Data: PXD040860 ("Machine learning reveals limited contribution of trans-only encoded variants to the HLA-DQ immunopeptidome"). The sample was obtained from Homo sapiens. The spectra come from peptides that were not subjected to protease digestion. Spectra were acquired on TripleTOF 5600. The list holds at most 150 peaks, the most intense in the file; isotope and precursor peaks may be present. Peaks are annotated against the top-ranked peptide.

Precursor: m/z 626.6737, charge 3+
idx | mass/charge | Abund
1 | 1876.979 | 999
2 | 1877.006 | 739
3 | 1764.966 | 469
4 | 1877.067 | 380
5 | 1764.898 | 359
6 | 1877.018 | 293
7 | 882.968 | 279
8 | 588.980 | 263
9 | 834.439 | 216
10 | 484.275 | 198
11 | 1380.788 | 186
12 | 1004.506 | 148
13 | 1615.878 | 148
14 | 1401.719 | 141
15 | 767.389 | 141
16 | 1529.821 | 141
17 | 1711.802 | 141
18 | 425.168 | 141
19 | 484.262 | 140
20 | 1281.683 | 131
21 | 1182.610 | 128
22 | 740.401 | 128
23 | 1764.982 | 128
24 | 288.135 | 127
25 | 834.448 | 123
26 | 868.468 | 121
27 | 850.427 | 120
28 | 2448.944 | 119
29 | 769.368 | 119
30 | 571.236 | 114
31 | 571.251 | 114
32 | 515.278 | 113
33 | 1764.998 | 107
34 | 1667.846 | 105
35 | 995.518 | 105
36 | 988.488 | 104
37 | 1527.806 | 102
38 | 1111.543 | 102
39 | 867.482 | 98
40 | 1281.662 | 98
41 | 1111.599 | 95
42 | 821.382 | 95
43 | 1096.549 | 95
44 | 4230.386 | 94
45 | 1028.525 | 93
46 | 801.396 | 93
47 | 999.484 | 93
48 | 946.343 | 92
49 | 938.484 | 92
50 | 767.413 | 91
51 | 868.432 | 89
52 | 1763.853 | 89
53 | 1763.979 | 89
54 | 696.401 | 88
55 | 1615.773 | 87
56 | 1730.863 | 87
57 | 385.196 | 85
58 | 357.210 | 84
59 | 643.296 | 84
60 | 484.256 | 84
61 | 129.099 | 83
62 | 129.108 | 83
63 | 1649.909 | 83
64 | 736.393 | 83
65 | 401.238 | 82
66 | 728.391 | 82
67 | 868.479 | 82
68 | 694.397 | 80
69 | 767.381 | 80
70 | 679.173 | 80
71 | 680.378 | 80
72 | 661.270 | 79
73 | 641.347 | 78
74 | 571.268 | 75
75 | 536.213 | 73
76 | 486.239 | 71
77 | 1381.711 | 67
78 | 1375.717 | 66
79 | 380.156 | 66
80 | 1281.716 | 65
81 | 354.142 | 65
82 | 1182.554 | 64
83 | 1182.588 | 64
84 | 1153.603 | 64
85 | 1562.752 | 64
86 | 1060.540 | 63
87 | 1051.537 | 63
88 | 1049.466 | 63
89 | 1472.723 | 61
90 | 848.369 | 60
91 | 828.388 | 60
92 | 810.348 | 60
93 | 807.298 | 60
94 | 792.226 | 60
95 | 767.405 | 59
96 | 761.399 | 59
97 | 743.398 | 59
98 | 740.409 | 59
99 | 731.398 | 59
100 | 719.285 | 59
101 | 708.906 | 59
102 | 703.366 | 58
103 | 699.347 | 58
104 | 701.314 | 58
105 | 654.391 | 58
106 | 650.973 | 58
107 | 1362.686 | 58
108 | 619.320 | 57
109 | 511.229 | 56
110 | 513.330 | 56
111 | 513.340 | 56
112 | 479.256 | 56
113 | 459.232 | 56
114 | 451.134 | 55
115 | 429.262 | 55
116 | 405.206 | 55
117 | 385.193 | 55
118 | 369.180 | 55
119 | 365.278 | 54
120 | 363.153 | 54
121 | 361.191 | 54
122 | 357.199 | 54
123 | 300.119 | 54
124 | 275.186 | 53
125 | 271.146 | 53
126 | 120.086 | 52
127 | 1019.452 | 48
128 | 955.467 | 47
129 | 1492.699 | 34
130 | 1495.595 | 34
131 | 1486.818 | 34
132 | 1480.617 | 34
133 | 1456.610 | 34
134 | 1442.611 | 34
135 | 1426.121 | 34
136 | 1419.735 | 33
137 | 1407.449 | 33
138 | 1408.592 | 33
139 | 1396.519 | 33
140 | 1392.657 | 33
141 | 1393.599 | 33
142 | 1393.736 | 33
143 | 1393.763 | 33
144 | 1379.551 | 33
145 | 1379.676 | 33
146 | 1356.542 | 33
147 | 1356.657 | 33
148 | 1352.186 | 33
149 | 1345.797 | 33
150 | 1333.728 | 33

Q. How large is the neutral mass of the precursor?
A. 1876.999 Da, from (m/z − 1.00728) × 3.

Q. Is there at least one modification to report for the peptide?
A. No, nothing to report.

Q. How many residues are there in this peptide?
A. It has 17 residues.

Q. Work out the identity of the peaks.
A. 680.378 is y5 | 767.389 is y6 +S | 868.432 is y7 +T | 1111.543 is y9 +DK | 1182.610 is y10 +A | 1281.662 is y11 +V | 641.347 is y11++ | 1380.788 is y12 +V | 740.409 is y13++ +V | 1667.846 is y15 +GM | 834.439 is y15++ | 1764.898 is y16 +P | 882.968 is y16++ | 588.980 is y16+++ | 696.401 is b7 | 1111.599 is b11 | 129.099 is y1-H2O | 850.427 is y7-H2O | 1362.686 is y12-H2O | 731.398 is y13-H2O++ | 1649.909 is y15-H2O

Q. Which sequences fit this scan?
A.
1) IPGMVVVADKTSELYQK 99%